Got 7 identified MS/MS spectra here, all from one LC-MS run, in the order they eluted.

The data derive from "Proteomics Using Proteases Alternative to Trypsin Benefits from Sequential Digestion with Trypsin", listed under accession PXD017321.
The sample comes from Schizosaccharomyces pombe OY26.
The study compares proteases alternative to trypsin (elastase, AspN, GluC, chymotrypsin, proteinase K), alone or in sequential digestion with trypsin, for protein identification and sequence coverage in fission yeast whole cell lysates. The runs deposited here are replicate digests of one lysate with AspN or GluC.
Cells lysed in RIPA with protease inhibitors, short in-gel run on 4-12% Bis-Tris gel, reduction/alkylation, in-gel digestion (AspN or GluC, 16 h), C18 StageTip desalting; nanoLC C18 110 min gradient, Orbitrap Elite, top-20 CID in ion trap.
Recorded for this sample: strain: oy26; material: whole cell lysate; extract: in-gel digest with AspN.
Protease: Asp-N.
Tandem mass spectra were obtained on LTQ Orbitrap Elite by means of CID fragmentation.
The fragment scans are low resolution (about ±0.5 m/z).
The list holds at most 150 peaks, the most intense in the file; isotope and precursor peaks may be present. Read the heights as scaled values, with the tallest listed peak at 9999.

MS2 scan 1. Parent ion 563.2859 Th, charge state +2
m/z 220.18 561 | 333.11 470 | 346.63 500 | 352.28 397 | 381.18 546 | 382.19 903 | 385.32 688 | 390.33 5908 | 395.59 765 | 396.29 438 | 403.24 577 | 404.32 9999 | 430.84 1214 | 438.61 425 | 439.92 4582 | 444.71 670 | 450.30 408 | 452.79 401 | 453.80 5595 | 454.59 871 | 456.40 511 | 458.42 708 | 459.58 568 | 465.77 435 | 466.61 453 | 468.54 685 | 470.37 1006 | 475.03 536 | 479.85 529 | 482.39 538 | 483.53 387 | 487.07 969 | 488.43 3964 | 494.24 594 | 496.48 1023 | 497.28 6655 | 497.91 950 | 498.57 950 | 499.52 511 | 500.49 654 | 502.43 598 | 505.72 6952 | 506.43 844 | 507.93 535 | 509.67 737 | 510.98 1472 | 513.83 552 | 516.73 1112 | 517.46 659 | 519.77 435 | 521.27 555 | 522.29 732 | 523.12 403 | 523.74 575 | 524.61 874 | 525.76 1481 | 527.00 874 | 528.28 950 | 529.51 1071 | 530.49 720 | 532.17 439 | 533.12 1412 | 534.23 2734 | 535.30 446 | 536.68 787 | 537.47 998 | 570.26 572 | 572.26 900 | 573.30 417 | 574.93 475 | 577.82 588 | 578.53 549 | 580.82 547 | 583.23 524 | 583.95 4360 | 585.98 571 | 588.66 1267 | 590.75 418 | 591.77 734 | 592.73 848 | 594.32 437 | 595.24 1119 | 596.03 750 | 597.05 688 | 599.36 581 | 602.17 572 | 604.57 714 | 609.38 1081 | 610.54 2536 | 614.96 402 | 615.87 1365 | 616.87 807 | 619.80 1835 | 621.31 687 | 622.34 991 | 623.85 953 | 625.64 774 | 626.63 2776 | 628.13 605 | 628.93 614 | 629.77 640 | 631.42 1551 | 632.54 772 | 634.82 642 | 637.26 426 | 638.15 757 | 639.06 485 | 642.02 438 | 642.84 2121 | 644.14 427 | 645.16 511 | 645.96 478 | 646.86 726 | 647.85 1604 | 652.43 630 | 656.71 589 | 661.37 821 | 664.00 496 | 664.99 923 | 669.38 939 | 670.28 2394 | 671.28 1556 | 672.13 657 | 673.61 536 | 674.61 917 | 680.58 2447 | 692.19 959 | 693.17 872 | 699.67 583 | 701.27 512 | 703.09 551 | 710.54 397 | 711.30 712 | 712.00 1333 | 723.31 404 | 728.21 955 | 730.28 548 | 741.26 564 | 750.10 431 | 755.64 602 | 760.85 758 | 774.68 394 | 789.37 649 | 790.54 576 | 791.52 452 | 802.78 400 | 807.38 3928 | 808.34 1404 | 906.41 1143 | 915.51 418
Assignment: DLRIGDHVSGG 99%
Fragment matches:
ion	m/z
y3	220.18
b3	385.32
b7^2	404.32
b8^2	453.80
a4	470.37
b9^2	497.28
y10^2	505.72
b6	670.28
b7-H2O	789.37
b7	807.38
b7 M+1	808.34
b8	906.41

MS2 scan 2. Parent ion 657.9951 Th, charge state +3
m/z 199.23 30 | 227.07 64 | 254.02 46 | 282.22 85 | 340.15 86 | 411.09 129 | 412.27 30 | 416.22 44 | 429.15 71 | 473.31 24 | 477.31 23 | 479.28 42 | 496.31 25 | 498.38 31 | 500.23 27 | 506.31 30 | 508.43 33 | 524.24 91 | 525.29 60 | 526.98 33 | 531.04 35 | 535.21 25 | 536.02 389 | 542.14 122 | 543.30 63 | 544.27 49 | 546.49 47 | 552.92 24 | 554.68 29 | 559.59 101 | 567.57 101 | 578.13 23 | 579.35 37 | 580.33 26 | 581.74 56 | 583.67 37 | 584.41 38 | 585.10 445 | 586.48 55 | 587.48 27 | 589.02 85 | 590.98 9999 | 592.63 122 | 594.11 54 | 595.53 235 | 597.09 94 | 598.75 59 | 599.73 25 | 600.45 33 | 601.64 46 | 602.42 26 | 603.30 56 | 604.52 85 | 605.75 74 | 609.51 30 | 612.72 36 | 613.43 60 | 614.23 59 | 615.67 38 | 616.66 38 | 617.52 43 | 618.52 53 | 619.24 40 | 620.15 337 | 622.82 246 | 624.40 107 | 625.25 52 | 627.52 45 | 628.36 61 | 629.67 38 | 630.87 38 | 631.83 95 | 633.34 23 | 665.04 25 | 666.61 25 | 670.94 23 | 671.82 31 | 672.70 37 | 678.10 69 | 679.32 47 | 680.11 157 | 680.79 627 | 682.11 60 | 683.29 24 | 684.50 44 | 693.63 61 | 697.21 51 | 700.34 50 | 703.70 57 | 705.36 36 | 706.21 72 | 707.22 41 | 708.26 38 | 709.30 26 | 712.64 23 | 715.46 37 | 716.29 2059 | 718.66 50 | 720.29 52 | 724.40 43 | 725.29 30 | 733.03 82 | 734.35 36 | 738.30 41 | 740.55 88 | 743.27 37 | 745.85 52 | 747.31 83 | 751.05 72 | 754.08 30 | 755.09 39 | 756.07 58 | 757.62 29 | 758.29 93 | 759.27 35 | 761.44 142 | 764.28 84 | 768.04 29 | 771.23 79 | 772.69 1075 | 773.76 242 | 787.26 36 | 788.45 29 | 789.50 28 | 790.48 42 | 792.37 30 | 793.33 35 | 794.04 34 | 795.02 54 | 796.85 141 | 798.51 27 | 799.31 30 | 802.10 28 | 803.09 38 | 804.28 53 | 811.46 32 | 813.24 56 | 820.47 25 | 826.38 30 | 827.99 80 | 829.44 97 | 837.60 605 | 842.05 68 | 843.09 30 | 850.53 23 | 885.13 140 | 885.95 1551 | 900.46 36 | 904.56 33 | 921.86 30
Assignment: DSPELANQC(cam)GLSRKHIF 90%
Fragment matches:
ion	m/z
y15^3	590.98
y11^2	680.79
y12^2	716.29
y13^2	772.69
y15^2	885.95

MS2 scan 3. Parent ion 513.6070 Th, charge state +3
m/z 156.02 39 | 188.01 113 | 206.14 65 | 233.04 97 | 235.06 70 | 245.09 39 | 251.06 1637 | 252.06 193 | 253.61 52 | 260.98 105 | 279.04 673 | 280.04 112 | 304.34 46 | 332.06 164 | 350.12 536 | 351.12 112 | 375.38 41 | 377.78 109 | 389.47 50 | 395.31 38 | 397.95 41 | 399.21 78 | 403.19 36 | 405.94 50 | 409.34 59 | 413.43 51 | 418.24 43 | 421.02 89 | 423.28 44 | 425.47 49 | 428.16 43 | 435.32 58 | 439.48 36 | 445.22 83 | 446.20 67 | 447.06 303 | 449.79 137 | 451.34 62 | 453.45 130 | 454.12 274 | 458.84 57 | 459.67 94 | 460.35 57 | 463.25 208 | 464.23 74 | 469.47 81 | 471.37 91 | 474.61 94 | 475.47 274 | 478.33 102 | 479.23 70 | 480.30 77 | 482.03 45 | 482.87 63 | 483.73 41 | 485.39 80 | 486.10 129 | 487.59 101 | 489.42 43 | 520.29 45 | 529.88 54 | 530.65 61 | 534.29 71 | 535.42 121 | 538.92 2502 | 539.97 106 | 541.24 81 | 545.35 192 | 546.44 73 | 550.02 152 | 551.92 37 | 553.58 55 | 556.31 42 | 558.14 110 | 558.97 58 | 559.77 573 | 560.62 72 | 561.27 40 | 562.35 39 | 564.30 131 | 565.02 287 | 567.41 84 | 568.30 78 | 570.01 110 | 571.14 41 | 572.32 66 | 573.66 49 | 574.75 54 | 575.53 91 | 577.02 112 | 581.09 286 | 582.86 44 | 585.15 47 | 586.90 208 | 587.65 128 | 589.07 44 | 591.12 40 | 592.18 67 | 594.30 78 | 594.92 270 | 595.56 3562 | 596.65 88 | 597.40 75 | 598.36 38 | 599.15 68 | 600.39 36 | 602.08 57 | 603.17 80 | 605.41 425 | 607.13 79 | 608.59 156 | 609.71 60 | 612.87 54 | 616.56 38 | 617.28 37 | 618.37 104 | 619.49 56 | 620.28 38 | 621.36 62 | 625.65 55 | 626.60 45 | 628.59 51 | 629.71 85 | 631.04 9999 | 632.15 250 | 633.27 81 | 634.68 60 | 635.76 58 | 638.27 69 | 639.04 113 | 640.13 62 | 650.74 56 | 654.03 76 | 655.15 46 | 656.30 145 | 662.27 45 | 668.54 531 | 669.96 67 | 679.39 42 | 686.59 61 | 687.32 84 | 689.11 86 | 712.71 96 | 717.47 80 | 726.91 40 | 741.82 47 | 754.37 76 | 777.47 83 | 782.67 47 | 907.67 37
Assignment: DYALAVENVTTSKK 90%
Fragment matches:
ion	m/z
a2	251.06
b2	279.04
b3	350.12
b3 M+1	351.12
y8^2	454.12
y13^3	475.47
y10^2 or b10^2	538.92
y11^2	595.56
y12^2	631.04

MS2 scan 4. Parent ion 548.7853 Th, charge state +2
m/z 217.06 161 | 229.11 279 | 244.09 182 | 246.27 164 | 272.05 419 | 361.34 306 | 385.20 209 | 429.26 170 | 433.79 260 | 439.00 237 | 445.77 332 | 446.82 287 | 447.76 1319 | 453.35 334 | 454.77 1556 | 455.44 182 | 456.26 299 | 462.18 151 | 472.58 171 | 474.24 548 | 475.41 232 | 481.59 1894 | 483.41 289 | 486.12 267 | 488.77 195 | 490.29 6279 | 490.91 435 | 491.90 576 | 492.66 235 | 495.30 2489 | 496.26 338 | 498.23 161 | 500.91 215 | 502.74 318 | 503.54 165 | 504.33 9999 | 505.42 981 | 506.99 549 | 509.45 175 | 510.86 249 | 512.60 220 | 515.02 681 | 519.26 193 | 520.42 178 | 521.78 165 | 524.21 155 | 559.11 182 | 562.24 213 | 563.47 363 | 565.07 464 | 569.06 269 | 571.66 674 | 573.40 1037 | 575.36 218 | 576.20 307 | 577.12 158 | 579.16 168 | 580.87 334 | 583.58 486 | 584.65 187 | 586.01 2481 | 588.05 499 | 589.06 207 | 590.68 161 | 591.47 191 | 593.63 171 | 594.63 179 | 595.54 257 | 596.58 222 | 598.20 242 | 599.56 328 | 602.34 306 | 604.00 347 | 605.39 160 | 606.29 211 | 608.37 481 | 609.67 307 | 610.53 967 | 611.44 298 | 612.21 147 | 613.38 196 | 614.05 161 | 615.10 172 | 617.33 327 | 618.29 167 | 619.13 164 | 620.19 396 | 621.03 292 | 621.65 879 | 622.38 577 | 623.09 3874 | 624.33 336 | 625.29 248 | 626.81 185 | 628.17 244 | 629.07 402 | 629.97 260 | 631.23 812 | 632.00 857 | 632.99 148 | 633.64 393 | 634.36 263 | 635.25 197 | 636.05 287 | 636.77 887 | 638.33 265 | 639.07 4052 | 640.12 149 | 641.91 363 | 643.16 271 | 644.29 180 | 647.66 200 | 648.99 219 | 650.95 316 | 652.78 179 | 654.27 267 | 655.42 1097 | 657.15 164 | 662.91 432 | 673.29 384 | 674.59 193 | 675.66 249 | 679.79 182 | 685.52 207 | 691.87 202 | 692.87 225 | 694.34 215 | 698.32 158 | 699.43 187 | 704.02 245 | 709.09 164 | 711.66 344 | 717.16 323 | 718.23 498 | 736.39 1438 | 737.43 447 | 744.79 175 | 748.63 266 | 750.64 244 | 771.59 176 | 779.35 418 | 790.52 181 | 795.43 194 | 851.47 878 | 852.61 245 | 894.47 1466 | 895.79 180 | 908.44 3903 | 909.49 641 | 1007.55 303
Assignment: DTGHIVIDGVA 99%
Fragment matches:
ion	m/z
b9^2	454.77
y5-H2O	456.26
y5	474.24
y5 M+1	475.41
b10^2	504.33
y6	573.40
b7	736.39
b7 M+1	737.43
b8	851.47
b8 M+1	852.61
b9	908.44
b9 M+1	909.49
b10	1007.55

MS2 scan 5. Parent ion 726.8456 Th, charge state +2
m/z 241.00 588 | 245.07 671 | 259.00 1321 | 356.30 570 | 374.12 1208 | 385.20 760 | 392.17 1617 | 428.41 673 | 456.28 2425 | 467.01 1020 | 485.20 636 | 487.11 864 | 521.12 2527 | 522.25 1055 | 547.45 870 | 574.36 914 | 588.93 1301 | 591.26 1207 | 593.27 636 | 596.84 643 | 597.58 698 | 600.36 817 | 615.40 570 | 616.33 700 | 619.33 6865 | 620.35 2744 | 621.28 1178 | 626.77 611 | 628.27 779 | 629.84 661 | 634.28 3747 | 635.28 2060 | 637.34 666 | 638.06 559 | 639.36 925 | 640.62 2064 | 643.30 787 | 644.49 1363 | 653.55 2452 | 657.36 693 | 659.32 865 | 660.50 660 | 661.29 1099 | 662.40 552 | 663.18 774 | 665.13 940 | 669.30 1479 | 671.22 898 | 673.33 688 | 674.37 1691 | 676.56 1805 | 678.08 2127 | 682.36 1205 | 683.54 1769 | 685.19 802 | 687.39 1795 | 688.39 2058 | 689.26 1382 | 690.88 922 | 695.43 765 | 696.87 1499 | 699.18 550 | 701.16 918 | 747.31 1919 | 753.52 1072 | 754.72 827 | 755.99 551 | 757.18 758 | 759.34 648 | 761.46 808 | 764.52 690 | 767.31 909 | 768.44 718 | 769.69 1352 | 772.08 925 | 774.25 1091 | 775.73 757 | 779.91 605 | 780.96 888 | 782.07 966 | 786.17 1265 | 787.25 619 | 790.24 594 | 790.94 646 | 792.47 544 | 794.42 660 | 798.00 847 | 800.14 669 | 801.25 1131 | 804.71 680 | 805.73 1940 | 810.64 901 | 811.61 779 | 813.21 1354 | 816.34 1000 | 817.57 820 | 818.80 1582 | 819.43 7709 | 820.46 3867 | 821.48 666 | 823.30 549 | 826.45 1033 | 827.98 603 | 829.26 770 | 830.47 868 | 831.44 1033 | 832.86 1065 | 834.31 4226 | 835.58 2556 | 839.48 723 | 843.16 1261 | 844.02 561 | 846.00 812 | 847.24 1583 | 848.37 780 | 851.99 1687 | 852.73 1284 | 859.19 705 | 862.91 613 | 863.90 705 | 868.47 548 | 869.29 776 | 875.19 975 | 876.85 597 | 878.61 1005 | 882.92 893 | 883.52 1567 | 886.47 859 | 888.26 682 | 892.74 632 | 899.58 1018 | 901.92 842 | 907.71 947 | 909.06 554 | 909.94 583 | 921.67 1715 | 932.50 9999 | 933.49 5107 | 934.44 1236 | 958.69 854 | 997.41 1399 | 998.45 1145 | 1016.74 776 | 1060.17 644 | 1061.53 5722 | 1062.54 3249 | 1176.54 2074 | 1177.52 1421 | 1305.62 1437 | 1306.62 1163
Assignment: DRIAYSLLEDEE 99%
Fragment matches:
ion	m/z
y3-H2O	374.12
b3	385.20
y3	392.17
b4	456.28
y4	521.12
y4 M+1	522.25
a5	591.26
b5	619.33
b5 M+1	620.35
y5	634.28
y5 M+1	635.28
y11^2	669.30
y6	747.31
y7-H2O	816.34
b7	819.43
b7 M+1	820.46
y7	834.31
b8	932.50
b8 M+1	933.49
y8	997.41
b9	1061.53
b9 M+1	1062.54
b10	1176.54
b10 M+1	1177.52
b11	1305.62
b11 M+1	1306.62

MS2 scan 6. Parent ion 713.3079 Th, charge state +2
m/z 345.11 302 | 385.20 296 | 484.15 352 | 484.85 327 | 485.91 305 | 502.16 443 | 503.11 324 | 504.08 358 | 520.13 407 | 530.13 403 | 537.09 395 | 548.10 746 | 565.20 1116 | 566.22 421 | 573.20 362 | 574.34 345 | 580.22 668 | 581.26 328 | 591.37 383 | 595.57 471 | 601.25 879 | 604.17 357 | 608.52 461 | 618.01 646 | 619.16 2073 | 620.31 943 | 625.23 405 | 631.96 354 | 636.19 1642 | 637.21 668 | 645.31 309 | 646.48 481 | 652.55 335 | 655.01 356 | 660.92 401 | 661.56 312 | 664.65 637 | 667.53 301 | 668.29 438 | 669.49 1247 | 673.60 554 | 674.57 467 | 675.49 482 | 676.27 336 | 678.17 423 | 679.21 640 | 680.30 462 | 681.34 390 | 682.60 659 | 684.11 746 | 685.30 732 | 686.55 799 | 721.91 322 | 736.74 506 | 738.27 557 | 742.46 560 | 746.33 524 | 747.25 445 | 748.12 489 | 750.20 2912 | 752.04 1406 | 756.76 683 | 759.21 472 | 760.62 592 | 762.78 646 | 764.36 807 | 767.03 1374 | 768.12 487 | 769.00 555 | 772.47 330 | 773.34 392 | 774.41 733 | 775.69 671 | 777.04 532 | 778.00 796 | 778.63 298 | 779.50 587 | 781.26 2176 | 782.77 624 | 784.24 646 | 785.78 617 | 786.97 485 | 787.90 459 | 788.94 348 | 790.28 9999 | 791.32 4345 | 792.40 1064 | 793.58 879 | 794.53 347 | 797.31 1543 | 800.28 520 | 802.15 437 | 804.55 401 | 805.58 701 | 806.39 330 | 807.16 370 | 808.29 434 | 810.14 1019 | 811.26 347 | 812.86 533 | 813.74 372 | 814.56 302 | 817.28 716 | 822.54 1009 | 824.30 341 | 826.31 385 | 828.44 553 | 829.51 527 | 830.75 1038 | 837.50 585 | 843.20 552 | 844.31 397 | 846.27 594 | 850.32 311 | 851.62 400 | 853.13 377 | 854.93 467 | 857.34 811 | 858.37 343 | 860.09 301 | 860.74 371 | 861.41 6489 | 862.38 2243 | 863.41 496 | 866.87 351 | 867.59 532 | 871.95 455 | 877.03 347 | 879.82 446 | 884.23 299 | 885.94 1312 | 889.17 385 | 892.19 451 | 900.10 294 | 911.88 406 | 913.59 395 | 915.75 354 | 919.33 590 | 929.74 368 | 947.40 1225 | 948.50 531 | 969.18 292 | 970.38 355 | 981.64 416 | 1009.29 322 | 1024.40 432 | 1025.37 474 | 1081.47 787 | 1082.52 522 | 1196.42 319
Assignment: DNDGYAPLYNHF 90%
Fragment matches:
ion	m/z
b3	345.11
b5-NH3	548.10
b5	565.20
b5 M+1	566.22
y4	580.22
y4 M+1	581.26
b6-NH3	619.16
b6-NH3 M+1	620.31
b6	636.19
b6 M+1	637.21
y6	790.28
y6 M+1	791.32
b8	846.27
y7	861.41
y7 M+1	862.38
y9	1081.47
y9 M+1	1082.52

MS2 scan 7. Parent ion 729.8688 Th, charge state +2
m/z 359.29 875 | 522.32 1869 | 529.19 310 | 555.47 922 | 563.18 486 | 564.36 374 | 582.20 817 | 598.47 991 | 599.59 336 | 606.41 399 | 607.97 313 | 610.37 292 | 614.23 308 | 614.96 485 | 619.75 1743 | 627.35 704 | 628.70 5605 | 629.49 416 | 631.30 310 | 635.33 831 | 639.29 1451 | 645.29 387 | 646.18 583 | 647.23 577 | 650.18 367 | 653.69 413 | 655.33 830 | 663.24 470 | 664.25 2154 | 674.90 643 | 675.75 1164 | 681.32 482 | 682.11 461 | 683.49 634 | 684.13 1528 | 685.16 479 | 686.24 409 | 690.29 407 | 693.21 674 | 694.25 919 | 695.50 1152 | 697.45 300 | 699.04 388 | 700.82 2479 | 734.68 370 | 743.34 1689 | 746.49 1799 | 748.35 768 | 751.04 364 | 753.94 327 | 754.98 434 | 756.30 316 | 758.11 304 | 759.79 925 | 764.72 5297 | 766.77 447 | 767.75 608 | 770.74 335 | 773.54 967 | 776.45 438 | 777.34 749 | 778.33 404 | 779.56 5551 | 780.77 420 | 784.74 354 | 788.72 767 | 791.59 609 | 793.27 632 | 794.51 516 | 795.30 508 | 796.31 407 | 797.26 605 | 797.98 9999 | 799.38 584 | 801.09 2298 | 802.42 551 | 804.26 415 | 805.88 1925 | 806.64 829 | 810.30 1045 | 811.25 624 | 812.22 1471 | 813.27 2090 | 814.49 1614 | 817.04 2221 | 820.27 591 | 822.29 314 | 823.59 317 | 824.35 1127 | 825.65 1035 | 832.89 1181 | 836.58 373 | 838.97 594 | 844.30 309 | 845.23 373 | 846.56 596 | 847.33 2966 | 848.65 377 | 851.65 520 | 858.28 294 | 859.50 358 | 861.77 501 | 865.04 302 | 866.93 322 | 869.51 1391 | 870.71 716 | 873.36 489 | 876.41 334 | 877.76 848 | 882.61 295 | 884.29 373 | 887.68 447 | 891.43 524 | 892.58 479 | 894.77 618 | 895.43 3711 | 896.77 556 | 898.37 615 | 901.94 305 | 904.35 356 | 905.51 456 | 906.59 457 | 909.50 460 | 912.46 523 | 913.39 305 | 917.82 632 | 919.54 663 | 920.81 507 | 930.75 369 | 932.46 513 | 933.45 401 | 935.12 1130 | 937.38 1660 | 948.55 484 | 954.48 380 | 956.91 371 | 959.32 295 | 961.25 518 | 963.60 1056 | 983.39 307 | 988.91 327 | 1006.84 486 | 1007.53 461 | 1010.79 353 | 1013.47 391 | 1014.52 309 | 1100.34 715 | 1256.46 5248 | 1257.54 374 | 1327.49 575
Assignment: DMTYAELLYRAI 99%
Fragment matches:
ion	m/z
y3	359.29
y4	522.32
b5	582.20
b10^2	628.70
y5	635.33
b6-H2O	693.21
y6	748.35
b7	824.35
y7-H2O	859.50
b8	937.38
y8	948.55
b10	1256.46
b10 M+1	1257.54